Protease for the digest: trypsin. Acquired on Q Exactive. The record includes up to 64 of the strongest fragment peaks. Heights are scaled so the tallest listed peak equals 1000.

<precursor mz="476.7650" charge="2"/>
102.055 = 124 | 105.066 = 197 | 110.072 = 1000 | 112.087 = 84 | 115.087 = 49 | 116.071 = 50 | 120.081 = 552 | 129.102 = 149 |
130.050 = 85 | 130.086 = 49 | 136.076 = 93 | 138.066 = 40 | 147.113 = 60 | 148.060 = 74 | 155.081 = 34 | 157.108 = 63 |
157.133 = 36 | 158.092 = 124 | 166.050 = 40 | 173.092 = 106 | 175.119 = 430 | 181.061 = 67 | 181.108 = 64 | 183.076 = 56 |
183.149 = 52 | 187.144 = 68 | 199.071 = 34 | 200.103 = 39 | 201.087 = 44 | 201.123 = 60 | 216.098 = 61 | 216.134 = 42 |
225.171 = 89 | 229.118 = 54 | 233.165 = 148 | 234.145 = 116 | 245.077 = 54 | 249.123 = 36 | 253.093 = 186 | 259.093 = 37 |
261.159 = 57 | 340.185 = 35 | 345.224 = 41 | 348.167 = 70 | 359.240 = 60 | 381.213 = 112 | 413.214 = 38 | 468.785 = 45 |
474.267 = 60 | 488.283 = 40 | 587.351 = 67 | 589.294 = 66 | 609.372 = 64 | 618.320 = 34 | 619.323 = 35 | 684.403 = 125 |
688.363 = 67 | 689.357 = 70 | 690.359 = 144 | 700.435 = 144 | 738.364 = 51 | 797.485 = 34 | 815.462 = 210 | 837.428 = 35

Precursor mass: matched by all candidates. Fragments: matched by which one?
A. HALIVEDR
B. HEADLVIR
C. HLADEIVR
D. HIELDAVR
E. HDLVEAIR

Select E (HDLVEAIR).

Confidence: near certain, 99%
Matched peaks:
102.055  immonium E
110.072  immonium H
112.087  immonium R-NH3
157.108  y1-H2O
158.092  y1-NH3
175.119  y1
253.093  b2
348.167  b3-H2O
359.240  y3
488.283  y4
587.351  y5
700.435  y6
815.462  y7